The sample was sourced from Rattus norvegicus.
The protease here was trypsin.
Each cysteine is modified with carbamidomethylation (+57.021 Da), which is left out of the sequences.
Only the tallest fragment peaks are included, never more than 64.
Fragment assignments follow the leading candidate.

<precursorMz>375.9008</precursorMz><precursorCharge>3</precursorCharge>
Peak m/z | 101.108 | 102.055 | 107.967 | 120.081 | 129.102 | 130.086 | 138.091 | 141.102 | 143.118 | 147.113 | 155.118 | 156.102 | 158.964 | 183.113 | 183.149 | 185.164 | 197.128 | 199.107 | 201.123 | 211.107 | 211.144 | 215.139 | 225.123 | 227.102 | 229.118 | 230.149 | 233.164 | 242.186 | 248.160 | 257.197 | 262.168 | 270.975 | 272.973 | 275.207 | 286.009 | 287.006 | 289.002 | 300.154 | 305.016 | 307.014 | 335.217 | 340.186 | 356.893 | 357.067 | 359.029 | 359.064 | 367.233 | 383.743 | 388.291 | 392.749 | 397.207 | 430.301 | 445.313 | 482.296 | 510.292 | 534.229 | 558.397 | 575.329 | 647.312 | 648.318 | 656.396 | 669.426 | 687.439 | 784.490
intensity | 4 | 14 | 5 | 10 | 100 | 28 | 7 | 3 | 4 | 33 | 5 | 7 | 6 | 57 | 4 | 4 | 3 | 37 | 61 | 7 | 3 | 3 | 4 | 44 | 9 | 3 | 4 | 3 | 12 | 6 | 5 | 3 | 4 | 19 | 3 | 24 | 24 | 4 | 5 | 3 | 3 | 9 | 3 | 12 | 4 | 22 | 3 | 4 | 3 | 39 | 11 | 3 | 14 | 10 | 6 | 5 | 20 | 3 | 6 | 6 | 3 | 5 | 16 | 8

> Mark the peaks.
147.113 y1; 275.207 y2; 388.291 y3; 445.313 y4; 558.397 y5; 687.439 y6; 784.490 y7; 392.749 y7 2+; 262.168 y7 3+; 229.118 b2; 129.102 y1-H2O; 130.086 y1-NH3; 257.197 y2-H2O; 669.426 y6-H2O; 335.217 y6-H2O 2+; 383.743 y7-H2O 2+; 211.107 b2-H2O; 102.055 a1; 201.123 a2; 300.154 int. ELG; 340.186 int. LPE; 397.207 int. PELG; 510.292 int. PELGI; 101.108 imm. K

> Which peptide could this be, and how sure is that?
EVLPELGIKK
Reliability: very high, 99%